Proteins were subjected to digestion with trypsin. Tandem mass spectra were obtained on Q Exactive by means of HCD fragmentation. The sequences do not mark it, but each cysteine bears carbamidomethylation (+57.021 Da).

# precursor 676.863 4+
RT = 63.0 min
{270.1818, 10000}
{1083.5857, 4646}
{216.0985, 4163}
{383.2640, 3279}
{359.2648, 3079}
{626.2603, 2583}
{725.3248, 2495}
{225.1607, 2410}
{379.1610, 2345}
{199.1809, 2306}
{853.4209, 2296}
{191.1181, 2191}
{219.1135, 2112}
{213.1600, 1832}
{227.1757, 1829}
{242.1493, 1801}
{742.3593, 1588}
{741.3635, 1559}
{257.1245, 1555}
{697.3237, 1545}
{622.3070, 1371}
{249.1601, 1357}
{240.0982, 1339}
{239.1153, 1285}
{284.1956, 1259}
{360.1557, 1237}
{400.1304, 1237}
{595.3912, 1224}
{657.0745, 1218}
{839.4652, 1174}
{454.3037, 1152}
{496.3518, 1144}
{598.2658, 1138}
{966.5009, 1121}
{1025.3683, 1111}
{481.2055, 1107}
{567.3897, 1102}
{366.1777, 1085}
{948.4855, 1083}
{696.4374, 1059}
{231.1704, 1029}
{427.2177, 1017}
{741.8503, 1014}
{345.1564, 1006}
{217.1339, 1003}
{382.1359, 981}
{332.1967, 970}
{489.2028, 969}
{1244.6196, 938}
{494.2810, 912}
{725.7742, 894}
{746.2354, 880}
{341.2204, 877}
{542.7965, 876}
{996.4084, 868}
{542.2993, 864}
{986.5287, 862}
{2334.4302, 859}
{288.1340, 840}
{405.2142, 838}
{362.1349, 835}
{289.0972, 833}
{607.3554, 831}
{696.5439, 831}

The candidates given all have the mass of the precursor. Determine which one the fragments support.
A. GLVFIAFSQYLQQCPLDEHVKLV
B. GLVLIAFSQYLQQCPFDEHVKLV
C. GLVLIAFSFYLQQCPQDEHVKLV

B (GLVLIAFSQYLQQCPFDEHVKLV). Counting the matched b and y ions gives 6 for A, 13 for B and 9 for C.

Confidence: secure
Peaks accounted for: y2-H2O at 213.1600 | y2 at 231.1704 | y6+++ at 242.1493 | b3 at 270.1818 | int. IAF at 332.1967 | y3 at 359.2648 | int. PFD at 360.1557 | int. EHV at 366.1777 | int. SQY at 379.1610 | int. DEH at 382.1359 | b4 at 383.2640 | int. QYL at 405.2142 | int. DEHV at 481.2055 | b5 at 496.3518 | y9++ at 542.2993 | y9++ M+1 at 542.7965 | b6 at 567.3897 | y5 at 595.3912 | y10++ at 622.3070 | int. PFDEH at 626.2603 | b7-H2O at 696.4374 | int. PFDEHV at 725.3248 | y12-H2O++ at 741.3635 | y12-NH3++ at 741.8503 | y7 at 839.4652 | y8 at 986.5287 | y9 at 1083.5857